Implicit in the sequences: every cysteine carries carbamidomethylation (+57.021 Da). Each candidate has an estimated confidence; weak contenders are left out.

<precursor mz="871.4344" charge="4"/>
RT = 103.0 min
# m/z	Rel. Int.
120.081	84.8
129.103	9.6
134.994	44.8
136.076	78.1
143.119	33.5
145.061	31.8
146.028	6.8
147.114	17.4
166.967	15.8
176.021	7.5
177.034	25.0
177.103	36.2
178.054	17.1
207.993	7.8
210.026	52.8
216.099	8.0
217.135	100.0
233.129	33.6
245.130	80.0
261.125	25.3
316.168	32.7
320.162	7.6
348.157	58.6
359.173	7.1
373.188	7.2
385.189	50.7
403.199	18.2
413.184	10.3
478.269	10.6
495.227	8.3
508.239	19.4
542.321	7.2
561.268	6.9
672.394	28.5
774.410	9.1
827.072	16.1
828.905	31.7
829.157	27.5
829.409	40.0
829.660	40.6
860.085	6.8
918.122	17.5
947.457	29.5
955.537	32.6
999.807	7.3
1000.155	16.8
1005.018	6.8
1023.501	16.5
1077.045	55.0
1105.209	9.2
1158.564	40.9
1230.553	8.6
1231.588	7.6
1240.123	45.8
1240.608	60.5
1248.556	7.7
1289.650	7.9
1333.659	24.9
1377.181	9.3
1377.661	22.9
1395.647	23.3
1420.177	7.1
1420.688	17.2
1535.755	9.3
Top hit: GIPFASASSSVYYGSYSRPYGSDKPWPSLLDK
ID confidence: 90%
Elemental formula: C161H232N38O49; Precursor error: +7.3 ppm; Share of listed intensity explained: 46%; Source protein: NF-kappa-B-activating protein (NKAP, Q8N5F7); Measured neutral mass: 3481.708 Da; Residues whose order the peaks leave open: G1-I2, P3-F4, S6-A7, G14-S15, Y16-D23, P25-W26, P27-D31
Fragment assignments: imm F (120.081), y1-H2O (129.103), imm Y (136.076), a2 (143.119), y1 (147.114), int PFA (316.168), int PFAS (403.199), y8(2+) (478.269), y9(2+) (542.321), int PFASAS (561.268), y6 (672.394), y21(3+) (827.072), y30(4+) (828.905), y30(4+) 13C (829.157), y30(4+) 13C2 (829.409), y30(4+) 13C3 (829.660), y22(3+) (860.085), y24(3+) (918.122), y8 (955.537), y27(3+) (999.807), y17(2+) (1005.018), y28(3+) (1023.501), y19(2+) (1077.045), y20(2+) (1158.564), y21-NH3(2+) (1231.588), y21(2+) (1240.123), y22(2+) (1289.650), y25(2+) (1420.177), y25(2+) 13C (1420.688)

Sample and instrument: Taxonomy: Homo sapiens. Protease for the digest: trypsin. The fragments were produced by HCD.